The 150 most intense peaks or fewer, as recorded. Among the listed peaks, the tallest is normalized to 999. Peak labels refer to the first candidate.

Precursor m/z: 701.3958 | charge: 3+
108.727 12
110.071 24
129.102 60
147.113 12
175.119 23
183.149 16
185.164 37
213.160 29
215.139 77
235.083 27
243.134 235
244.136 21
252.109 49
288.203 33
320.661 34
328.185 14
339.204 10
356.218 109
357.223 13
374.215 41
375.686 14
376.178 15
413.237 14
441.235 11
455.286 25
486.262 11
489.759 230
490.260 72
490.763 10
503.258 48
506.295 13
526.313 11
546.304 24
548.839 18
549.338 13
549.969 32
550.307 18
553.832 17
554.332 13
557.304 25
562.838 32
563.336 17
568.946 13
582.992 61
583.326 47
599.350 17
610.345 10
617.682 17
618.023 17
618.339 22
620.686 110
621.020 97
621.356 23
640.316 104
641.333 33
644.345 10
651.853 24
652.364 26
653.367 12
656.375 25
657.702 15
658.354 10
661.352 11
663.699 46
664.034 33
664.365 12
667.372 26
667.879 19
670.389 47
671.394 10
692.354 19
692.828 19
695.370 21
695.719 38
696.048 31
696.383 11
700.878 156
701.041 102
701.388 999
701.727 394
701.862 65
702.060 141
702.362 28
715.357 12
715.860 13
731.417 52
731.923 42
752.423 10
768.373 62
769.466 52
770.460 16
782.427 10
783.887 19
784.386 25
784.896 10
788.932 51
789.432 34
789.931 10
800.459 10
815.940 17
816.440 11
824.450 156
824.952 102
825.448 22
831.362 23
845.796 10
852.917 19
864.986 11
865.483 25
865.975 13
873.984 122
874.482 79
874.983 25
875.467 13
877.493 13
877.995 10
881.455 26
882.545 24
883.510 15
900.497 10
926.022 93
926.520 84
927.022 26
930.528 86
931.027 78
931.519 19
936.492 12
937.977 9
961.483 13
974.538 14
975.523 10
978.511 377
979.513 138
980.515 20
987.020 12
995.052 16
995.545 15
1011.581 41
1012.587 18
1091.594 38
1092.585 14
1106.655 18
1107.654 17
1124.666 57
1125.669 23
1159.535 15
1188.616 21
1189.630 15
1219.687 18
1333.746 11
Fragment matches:
- 175.119: y(1) +R
- 374.215: y(4) +AAG
- 503.258: y(5) +E
- 640.316: y(6) +H
- 320.661: y(6)^2
- 768.373: y(7) +Q
- 881.455: y(8) +L
- 441.235: y(8)^2
- 978.511: y(9) +P
- 489.759: y(9)^2
- 1091.594: y(10) +I
- 546.304: y(10)^2
- 1219.687: y(11) +K
- 610.345: y(11)^2
- 667.372: y(12)^2 +N
- 731.417: y(13)^2 +K
- 788.932: y(14)^2 +D
- 824.450: y(15)^2 +A
- 873.984: y(16)^2 +V
- 582.992: y(16)^3
- 930.528: y(17)^2 +I
- 620.686: y(17)^3
- 995.052: y(18)^2 +E
- 663.699: y(18)^3
- 243.134: b(2) +LE
- 356.218: b(3) +I
- 455.286: b(4) +V
- 1011.581: b(9)
- 506.295: b(9)^2
- 1124.666: b(10) +I
- 562.838: b(10)^2
- 800.459: b(14)^2
- 864.986: b(15)^2 +E
- 900.497: b(16)^2 +A
- 375.686: y(7)-H2O^2
- 376.178: y(7)-NH3^2
- 961.483: y(9)-NH3
- 815.940: y(15)-NH3^2
- 752.423: b(7)-NH3
- 865.483: b(8)-H2O
- 1106.655: b(10)-H2O
- 553.832: b(10)-H2O^2
- 215.139: a(2)
- 695.719: precursor-NH3^3
- 185.164: int. IV-CO
- 213.160: int. IV
- 339.204: int. PLQ
- 413.237: int. EIVA
- 110.071: imm H
- 244.136: b(2) 13C
- 357.223: b(3) 13C
- 490.260: y(9)^2 13C
- 490.763: y(9)^2 13C2
- 554.332: b(10)-H2O^2 13C
- 563.336: b(10)^2 13C
- 583.326: y(16)^3 13C
- 621.020: y(17)^3 13C
- 621.356: y(17)^3 13C2
- 664.034: y(18)^3 13C
- 664.365: y(18)^3 13C2
- 667.879: y(12)^2 13C
- 696.048: precursor-NH3^3 13C
- 696.383: precursor-NH3^3 13C2
- 731.923: y(13)^2 13C
- 789.432: y(14)^2 13C
- 789.931: y(14)^2 13C2
- 816.440: y(15)-NH3^2 13C
- 824.952: y(15)^2 13C
- 825.448: y(15)^2 13C2
- 874.482: y(16)^2 13C
- 874.983: y(16)^2 13C2
- 931.027: y(17)^2 13C
- 979.513: y(9) 13C
- 980.515: y(9) 13C2
- 1012.587: b(9) 13C
- 1107.654: b(10)-H2O 13C
- 1125.669: b(10) 13C
Top candidate: LEIVADKNKIPLQHEAAGR 99%
Error: +0.6 ppm
Matched intensity: 53%
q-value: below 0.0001
Protein: Peptidase M42 family protein (Amuc_0537, B2UP05)
Protein positions: 277-295
Measured neutral mass: 2101.166 Da
Stretches of unproven order: A17-G18

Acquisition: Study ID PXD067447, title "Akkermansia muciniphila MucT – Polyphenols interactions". Sample from Akkermansia muciniphila ATCC BAA-835. Experimental condition: strain: MucT (ATCC BAA-835); material: cells; medium: basal medium; treatment: vehicle control; time: 21 h. Digestion enzyme: trypsin. The spectra come from Orbitrap Exploris 480, and fragmentation was by HCD.